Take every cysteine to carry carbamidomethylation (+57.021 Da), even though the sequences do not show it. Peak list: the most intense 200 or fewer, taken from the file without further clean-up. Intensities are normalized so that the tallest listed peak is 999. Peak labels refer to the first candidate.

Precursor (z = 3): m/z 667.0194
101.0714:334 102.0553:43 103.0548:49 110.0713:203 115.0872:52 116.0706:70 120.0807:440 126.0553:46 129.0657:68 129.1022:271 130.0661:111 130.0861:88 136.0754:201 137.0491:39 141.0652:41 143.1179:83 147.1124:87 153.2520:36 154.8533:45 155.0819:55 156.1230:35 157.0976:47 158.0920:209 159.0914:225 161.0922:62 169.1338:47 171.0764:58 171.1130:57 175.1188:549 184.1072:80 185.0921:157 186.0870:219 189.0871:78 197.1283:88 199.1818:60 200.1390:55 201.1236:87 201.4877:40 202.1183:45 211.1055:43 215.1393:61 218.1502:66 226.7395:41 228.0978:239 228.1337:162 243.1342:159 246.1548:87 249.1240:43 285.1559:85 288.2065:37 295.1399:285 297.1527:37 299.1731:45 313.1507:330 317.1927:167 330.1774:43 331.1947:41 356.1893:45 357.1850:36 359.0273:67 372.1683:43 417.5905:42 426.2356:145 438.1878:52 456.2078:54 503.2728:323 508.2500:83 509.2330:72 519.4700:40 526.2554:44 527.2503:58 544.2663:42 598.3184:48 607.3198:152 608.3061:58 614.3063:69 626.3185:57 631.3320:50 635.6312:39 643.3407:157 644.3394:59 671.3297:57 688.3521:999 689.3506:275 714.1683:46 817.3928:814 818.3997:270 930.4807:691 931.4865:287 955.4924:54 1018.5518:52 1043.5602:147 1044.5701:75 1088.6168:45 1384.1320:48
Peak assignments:
688.3521 y6
817.3928 y7
930.4807 y8
175.1188 y1
101.0714 imm. Q
313.1507 internal PSQ
503.2728 y4
931.4865 y8 13C
295.1399 internal PSQ-H2O
689.3506 y6 13C
818.3997 y7 13C
228.0978 b3-H2O
159.0914 imm. W
186.0870 internal NA
158.0920 y1-NH3
317.1927 y3
228.1337 internal LN
243.1342 internal LE
185.0921 internal PS
643.3407 b7
1043.5602 y9
426.2356 internal PSQI
197.1283 internal VP
246.1548 y2
285.1559 internal GLN
143.1179 internal GL-CO
189.0871 b2
1044.5701 y9 13C
614.3063 y5-NH3
161.0922 a2
215.1393 internal LE-CO
644.3394 b7 13C
171.0764 b2-H2O
527.2503 b6-NH3
626.3185 b7-NH3
671.3297 y6-NH3
171.1130 internal GL
200.1390 internal LN-CO
456.2078 b5-NH3
955.4924 b10
631.3320 y5
157.0976 internal PS-CO
169.1338 internal VP-CO
299.1731 internal LNA
526.2554 b6-H2O
102.0553 imm. E
372.1683 internal GQW
544.2663 b6
Possible sequences: {"STGLNAVPSQILEGQWAAR selected as M+1": "90%"}
Modifications: none | Molecular formula: C87H140N26O28 | Matched intensity: 71% | Protein: Integrin alpha-V (ITGAV, P06756) | Residues: 410-428 | Organism: Homo sapiens | Precursor neutral mass: 1998.036 Da (M+1 peak)

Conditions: Sampled organism(s): Homo sapiens. Sample conditions: strain: HUVEC (primary human umbilical vein endothelial cells); material: endothelial cells; extract: cytoplasmic protein fraction; treatment: untreated control; method: Q Exactive, data-dependent acquisition, label-free. For digestion, trypsin was used. The data were collected using HCD fragmentation.